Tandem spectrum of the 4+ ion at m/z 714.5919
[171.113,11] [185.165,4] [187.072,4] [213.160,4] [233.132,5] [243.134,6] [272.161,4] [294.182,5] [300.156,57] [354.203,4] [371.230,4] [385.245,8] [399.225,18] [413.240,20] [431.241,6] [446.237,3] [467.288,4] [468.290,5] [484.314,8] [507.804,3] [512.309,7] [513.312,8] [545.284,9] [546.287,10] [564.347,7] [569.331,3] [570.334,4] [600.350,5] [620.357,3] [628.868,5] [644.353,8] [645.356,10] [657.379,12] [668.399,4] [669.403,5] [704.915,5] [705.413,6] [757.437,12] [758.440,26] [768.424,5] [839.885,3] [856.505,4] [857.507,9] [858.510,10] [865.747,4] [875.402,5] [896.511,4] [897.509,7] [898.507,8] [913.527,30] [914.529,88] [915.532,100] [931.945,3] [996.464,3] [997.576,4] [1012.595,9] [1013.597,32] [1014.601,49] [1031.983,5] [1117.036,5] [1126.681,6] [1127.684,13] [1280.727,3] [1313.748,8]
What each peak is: 446.237: y4 | 839.885: y14²⁺ | 875.402: y15²⁺ | 931.945: y16²⁺ | 996.464: y17²⁺ | 1031.983: y18²⁺ | 1117.036: y20²⁺ | 865.747: y23³⁺ | 233.132: a2
Call: M[Oxidation]LSFQGLAELAHREYQAGDFEAAER [good]
Mods: oxidation on M1
Molecular formula: C124H187N35O41S
Monoisotopic mass: 2854.3344 Da
Precursor error: +1.4 ppm
Intensity explained: 5%
Backbone bonds with an ion: 8 of 24
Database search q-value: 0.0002
Neutral mass: 2854.338 Da
Order not shown by the fragments: M1-L2, S3-Q5, G6-L7, H12-E21, A22-R25

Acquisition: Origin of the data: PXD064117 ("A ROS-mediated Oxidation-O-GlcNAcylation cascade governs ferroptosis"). This sample is of Homo sapiens origin. Conditions of this sample: material: gel band of OGT protein; extract: SDS-PAGE in-gel trypsin digest. The protein sample was treated with trypsin for digestion. Fragment spectra were generated by HCD and measured on Orbitrap Fusion Lumos.